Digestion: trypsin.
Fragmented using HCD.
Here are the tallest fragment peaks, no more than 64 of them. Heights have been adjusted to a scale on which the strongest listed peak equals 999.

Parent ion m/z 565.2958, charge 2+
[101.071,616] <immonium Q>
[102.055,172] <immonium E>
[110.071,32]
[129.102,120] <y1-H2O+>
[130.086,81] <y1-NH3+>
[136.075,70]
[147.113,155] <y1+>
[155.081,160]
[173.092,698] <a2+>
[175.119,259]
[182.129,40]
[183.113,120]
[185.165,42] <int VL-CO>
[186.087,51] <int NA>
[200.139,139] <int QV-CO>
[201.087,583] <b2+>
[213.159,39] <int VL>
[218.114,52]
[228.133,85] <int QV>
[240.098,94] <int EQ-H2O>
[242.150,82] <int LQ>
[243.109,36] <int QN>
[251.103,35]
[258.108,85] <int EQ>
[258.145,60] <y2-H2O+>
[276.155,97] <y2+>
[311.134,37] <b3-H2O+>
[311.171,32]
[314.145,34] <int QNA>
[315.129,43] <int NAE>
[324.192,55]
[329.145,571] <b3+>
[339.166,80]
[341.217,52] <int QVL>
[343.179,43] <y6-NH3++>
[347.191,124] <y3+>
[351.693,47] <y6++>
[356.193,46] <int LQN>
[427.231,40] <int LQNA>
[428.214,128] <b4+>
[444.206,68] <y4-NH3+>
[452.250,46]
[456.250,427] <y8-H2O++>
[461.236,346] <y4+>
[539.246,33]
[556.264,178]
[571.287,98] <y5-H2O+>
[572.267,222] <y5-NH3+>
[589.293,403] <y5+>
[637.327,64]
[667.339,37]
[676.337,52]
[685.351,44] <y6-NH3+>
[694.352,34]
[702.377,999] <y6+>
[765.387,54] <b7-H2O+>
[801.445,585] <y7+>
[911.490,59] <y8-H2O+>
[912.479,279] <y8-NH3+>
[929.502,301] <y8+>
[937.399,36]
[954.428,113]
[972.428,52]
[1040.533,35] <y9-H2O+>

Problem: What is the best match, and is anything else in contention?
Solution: AEQVLQNAEK, probability 0.99

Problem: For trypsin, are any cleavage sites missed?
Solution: No missed cleavages.

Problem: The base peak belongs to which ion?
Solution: The peak at m/z 702.377 comes from y6+, that is, the last 6 residues (LQNAEK), charge 1+.

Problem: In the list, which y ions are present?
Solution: y1, y2, y3, y4, y5, y6, y7 and y8.